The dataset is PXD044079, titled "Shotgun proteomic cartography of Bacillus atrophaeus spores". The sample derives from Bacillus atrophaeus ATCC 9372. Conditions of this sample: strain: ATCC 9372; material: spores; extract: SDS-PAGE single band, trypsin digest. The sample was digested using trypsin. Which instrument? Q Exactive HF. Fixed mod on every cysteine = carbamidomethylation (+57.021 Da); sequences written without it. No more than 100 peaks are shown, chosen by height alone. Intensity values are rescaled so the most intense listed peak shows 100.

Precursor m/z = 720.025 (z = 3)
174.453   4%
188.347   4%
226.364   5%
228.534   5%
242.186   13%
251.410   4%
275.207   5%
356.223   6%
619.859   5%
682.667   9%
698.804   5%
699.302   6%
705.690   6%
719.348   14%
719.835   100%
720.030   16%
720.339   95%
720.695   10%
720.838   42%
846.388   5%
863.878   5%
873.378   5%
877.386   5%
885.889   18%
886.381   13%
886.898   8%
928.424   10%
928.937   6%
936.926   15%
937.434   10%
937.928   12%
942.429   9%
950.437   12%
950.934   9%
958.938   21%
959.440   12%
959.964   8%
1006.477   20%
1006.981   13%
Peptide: LKNINMTMINNTNTELKK with a calcium ion in place of two protons (+37.947 Da); the site is not settled - very low
Peak annotations: 275.207 = y2, 958.938 = y16^2+, 242.186 = b2, 356.223 = b3, 885.889 = b15^2+, 942.429 = b16^2+, 1006.477 = b17^2+, 950.437 = y16-NH3^2+, 877.386 = b15-NH3^2+, 950.934 = y16-NH3^2+ M+1, 959.440 = y16^2+ M+1, 1006.981 = b17^2+ M+1